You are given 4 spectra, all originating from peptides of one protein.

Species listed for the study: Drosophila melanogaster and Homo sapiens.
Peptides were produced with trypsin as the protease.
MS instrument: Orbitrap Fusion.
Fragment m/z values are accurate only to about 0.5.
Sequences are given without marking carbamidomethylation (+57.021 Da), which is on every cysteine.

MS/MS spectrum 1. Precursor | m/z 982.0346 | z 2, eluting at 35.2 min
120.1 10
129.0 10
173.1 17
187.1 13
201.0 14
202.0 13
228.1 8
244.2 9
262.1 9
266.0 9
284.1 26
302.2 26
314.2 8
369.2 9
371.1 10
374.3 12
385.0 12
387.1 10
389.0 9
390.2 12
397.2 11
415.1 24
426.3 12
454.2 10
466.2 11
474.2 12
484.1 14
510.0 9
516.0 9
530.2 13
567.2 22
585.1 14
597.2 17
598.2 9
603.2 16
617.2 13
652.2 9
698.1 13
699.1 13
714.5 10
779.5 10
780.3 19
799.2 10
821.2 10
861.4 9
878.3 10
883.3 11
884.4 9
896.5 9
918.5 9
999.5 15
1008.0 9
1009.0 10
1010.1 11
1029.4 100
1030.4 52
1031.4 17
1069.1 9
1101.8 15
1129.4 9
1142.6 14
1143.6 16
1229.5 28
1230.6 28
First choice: SITMSTISLPAMLSGVNLK
ID confidence: 0.99
Fragment ions:
120.1 10 none
129.0 10 y1-H2O
173.1 17 a2
187.1 13 none
201.0 14 b2
202.0 13 none
228.1 8 none
244.2 9 none
262.1 9 none
266.0 9 none
284.1 26 b3-H2O
302.2 26 b3
314.2 8 none
369.2 9 none
371.1 10 none
374.3 12 y3
385.0 12 none
387.1 10 none
389.0 9 none
390.2 12 none
397.2 11 none
415.1 24 b4-H2O
426.3 12 none
454.2 10 none
466.2 11 none
474.2 12 none
484.1 14 none
510.0 9 none
516.0 9 none
530.2 13 y5
567.2 22 none
585.1 14 none
597.2 17 none
598.2 9 none
603.2 16 b6-H2O
617.2 13 y6
652.2 9 none
698.1 13 none
699.1 13 none
714.5 10 none
779.5 10 none
780.3 19 none
799.2 10 none
821.2 10 b8
861.4 9 y8
878.3 10 none
883.3 11 none
884.4 9 none
896.5 9 none
918.5 9 none
999.5 15 none
1008.0 9 none
1009.0 10 none
1010.1 11 none
1029.4 100 y10
1030.4 52 y10 M+1
1031.4 17 none
1069.1 9 none
1101.8 15 none
1129.4 9 none
1142.6 14 y11
1143.6 16 none
1229.5 28 y12
1230.6 28 none

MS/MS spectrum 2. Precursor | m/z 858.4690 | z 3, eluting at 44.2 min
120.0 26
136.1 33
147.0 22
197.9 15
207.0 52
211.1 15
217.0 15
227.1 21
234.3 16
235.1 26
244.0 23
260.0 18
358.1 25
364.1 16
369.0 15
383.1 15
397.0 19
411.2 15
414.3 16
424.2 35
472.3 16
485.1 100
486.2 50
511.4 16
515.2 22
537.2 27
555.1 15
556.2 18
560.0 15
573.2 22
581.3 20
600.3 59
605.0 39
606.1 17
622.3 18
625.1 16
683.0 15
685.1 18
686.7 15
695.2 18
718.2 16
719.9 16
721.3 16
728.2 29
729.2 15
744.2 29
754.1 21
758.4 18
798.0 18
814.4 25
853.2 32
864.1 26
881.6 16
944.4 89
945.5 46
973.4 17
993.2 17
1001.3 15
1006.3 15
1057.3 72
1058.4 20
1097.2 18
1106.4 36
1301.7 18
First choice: AYEAGIILLNTILMLSEQDPQLK
ID confidence: 0.99
Fragment ions:
120.0 26 none
136.1 33 imm. Y
147.0 22 y1
197.9 15 none
207.0 52 a2
211.1 15 none
217.0 15 b2-H2O
227.1 21 none
234.3 16 none
235.1 26 b2
244.0 23 none
260.0 18 y2
358.1 25 none
364.1 16 b3
369.0 15 none
383.1 15 none
397.0 19 none
411.2 15 none
414.3 16 none
424.2 35 none
472.3 16 none
485.1 100 y4
486.2 50 none
511.4 16 none
515.2 22 none
537.2 27 none
555.1 15 none
556.2 18 none
560.0 15 none
573.2 22 none
581.3 20 none
600.3 59 y5
605.0 39 b6
606.1 17 b6 M+1
622.3 18 none
625.1 16 none
683.0 15 none
685.1 18 none
686.7 15 none
695.2 18 none
718.2 16 b7
719.9 16 none
721.3 16 none
728.2 29 y6
729.2 15 y6 M+1
744.2 29 none
754.1 21 none
758.4 18 y13(2+)
798.0 18 none
814.4 25 none
853.2 32 none
864.1 26 none
881.6 16 none
944.4 89 y8 or b9
945.5 46 none
973.4 17 none
993.2 17 none
1001.3 15 none
1006.3 15 none
1057.3 72 y9
1058.4 20 none
1097.2 18 none
1106.4 36 none
1301.7 18 none

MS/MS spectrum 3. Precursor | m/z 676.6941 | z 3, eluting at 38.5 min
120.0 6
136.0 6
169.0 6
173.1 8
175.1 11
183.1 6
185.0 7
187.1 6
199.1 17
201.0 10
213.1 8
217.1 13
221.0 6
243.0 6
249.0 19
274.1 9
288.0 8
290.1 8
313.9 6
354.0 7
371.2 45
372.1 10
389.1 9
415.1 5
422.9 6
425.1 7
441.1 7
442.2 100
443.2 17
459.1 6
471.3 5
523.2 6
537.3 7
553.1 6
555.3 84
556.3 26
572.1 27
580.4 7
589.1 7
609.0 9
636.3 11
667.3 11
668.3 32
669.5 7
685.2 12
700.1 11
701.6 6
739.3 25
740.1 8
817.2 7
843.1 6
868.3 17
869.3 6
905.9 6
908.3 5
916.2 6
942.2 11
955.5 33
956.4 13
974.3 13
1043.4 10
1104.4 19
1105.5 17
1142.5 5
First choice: ISIEELCEVSEALIAPVR
ID confidence: 0.99
Fragment ions:
120.0 6 none
136.0 6 none
169.0 6 none
173.1 8 a2
175.1 11 y1
183.1 6 b2-H2O
185.0 7 none
187.1 6 none
199.1 17 none
201.0 10 b2
213.1 8 none
217.1 13 none
221.0 6 none
243.0 6 none
249.0 19 none
274.1 9 y2
288.0 8 none
290.1 8 none
313.9 6 none
354.0 7 none
371.2 45 y3
372.1 10 y3 M+1
389.1 9 none
415.1 5 a4
422.9 6 none
425.1 7 none
441.1 7 none
442.2 100 y4
443.2 17 none
459.1 6 none
471.3 5 none
523.2 6 none
537.3 7 none
553.1 6 none
555.3 84 y5
556.3 26 y5 M+1
572.1 27 b5
580.4 7 none
589.1 7 none
609.0 9 none
636.3 11 b11-H2O(2+)
667.3 11 b6-H2O
668.3 32 y6
669.5 7 y6 M+1
685.2 12 b6
700.1 11 none
701.6 6 none
739.3 25 y7
740.1 8 y7 M+1
817.2 7 none
843.1 6 none
868.3 17 y8
869.3 6 y8 M+1
905.9 6 none
908.3 5 none
916.2 6 none
942.2 11 none
955.5 33 y9
956.4 13 y9 M+1
974.3 13 b8
1043.4 10 none
1104.4 19 none
1105.5 17 none
1142.5 5 b10-H2O

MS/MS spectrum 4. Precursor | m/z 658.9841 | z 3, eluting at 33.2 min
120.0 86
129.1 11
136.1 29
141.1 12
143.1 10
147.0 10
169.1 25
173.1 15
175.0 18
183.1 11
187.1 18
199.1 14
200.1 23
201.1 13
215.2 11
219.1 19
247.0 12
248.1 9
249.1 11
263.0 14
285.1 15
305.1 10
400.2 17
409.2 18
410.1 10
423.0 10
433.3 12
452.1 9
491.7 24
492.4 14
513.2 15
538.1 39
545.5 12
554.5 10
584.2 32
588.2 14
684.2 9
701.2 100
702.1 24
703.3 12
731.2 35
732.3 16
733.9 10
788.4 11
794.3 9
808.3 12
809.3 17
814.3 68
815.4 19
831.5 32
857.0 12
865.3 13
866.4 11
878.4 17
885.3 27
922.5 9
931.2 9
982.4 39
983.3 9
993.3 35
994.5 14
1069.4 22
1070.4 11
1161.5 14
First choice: FHDLAFFDPALYESFR
ID confidence: 0.99
Fragment ions:
120.0 86 imm. F
129.1 11 none
136.1 29 imm. Y
141.1 12 none
143.1 10 b2(2+)
147.0 10 none
169.1 25 none
173.1 15 none
175.0 18 y1
183.1 11 none
187.1 18 none
199.1 14 none
200.1 23 none
201.1 13 none
215.2 11 none
219.1 19 none
247.0 12 none
248.1 9 none
249.1 11 none
263.0 14 none
285.1 15 b2
305.1 10 y2-NH3
400.2 17 b3
409.2 18 y3
410.1 10 none
423.0 10 none
433.3 12 none
452.1 9 none
491.7 24 y8(2+)
492.4 14 none
513.2 15 b4
538.1 39 y4
545.5 12 none
554.5 10 none
584.2 32 b5
588.2 14 none
684.2 9 none
701.2 100 y5
702.1 24 y5 M+1
703.3 12 none
731.2 35 b6
732.3 16 b6 M+1
733.9 10 none
788.4 11 y13(2+)
794.3 9 none
808.3 12 none
809.3 17 none
814.3 68 y6
815.4 19 y6 M+1
831.5 32 none
857.0 12 none
865.3 13 none
866.4 11 none
878.4 17 b7
885.3 27 y7
922.5 9 none
931.2 9 none
982.4 39 y8
983.3 9 y8 M+1
993.3 35 b8
994.5 14 b8 M+1
1069.4 22 none
1070.4 11 none
1161.5 14 b10

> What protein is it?
E3 ubiquitin-protein ligase hyd (hyd, P51592, Drosophila melanogaster).